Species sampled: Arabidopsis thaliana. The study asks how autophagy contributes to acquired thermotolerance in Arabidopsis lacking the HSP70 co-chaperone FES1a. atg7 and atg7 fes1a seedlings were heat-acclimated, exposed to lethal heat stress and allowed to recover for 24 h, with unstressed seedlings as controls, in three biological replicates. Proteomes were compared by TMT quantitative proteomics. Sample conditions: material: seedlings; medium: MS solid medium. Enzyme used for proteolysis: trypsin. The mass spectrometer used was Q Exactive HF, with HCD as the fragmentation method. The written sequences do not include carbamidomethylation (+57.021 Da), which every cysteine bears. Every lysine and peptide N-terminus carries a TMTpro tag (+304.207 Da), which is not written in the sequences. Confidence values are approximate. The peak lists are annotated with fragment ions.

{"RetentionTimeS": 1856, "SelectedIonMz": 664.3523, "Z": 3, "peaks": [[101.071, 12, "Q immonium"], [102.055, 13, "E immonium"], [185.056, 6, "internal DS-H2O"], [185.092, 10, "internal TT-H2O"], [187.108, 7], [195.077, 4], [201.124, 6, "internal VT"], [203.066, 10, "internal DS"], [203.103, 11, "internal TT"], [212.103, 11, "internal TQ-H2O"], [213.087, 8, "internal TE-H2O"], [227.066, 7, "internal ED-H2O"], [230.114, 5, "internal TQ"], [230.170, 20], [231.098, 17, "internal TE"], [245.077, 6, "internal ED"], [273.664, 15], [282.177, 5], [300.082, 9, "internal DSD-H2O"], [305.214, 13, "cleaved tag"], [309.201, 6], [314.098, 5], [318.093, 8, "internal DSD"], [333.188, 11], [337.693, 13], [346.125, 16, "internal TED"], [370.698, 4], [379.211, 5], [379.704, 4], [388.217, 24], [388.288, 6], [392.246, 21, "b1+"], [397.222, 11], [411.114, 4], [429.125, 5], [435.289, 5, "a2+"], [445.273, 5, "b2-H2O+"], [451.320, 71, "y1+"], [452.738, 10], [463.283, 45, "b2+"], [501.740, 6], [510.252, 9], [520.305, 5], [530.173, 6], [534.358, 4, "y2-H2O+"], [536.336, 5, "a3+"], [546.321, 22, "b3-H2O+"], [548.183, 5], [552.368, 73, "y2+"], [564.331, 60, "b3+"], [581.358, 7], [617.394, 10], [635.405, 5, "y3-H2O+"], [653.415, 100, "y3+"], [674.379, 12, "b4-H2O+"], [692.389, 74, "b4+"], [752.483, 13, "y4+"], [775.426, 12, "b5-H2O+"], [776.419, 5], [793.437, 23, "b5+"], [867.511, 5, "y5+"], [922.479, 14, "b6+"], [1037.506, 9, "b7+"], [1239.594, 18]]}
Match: SATQTEDSDVTTK
Est. probability: 99%
Theoretical neutral mass: 1990.0352 Da; Backbone bonds with an ion: 12 of 12; Order not shown by the fragments: none